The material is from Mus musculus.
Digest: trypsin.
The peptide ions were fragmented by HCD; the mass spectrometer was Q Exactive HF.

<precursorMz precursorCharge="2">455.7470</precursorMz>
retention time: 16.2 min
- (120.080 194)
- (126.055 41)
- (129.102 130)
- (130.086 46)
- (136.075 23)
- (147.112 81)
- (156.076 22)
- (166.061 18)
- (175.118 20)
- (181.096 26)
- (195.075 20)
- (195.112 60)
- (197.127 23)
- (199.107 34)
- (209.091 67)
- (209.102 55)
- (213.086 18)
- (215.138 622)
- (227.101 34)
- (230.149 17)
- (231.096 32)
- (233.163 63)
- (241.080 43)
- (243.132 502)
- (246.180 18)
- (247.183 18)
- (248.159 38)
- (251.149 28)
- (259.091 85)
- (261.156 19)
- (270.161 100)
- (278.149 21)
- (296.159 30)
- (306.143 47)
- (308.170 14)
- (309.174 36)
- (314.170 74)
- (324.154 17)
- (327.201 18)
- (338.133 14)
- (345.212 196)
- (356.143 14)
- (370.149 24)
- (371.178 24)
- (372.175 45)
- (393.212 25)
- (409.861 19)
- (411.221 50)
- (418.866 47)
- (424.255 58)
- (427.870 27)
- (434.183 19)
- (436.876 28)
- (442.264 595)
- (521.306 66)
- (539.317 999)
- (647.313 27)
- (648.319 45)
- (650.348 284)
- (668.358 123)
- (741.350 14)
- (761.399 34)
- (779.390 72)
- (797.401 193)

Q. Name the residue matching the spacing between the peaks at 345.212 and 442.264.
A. For a gap of 97.052, the match is proline (P), with residue mass 97.053.

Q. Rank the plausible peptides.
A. IEEPPPTK
Confidence: confident

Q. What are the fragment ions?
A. 129.10: y1-H2O, 130.09: y1-NH3, 147.11: y1, 181.10: internal PT-H2O, 195.11: internal PP, 199.11: internal PT, 209.09: internal EP-H2O, 215.14: a2, 227.10: internal EP, 230.15: y2-H2O, 231.10: internal EE-CO, 241.08: internal EE-H2O, 243.13: b2, 248.16: y2, 259.09: internal EE, 261.16: y5-H2O++, 270.16: y5++, 278.15: internal PPT-H2O, 296.16: internal PPT, 306.14: internal EPP-H2O, 324.15: internal EPP, 327.20: y3-H2O, 338.13: internal EEP-H2O, 345.21: y3, 356.14: internal EEP, 372.18: b3, 393.21: internal PPPT, 424.26: y4-H2O, 442.26: y4, 521.31: y5-H2O, 539.32: y5, 650.35: y6-H2O, 668.36: y6, 779.39: y7-H2O, 797.40: y7

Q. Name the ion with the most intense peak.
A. That's y5 at m/z 539.317, in other words the last 5 residues (PPPTK), charge 1+.